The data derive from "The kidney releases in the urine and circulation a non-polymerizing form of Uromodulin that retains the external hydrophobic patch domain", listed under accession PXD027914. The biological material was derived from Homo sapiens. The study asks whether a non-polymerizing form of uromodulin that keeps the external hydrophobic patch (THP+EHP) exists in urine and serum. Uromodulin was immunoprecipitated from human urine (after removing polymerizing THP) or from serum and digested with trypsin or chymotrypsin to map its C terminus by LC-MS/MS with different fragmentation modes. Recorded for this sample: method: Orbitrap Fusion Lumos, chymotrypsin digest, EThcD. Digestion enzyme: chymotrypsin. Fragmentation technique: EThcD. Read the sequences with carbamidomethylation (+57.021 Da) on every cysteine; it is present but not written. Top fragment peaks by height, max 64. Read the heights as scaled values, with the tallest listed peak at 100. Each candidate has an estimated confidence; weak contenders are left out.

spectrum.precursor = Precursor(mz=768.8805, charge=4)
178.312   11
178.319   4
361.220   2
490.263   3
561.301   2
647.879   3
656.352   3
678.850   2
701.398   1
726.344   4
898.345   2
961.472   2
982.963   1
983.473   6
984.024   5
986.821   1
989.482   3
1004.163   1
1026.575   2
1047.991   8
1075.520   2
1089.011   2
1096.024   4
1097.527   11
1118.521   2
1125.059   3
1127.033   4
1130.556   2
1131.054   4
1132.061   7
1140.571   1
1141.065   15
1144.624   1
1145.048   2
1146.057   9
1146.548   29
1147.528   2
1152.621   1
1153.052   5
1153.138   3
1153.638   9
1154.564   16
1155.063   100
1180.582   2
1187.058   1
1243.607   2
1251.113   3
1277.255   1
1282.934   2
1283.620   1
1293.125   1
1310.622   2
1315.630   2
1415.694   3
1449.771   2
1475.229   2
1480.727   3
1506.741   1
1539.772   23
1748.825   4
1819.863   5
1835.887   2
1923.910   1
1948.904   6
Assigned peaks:
701.398: z6
982.963: b18-H2O^2
986.821: c27^3
1187.058: c22^2
1251.113: c23^2
1293.125: z24^2
1315.630: c24^2
1415.694: c26^2
1748.825: z17
Putative peptide: ETQITQIEHEVSSSGQEVQSSAKEVTQL - 0.85
Monoisotopic mass: 3071.4895 Da | Precursor mass error: +1.1 ppm | Cleavages seen: 7 of 27 | Protein's organism: Homo sapiens | Order not fixed by the main ion series: E1-I4, T5-V11, S12-A22, V25-T26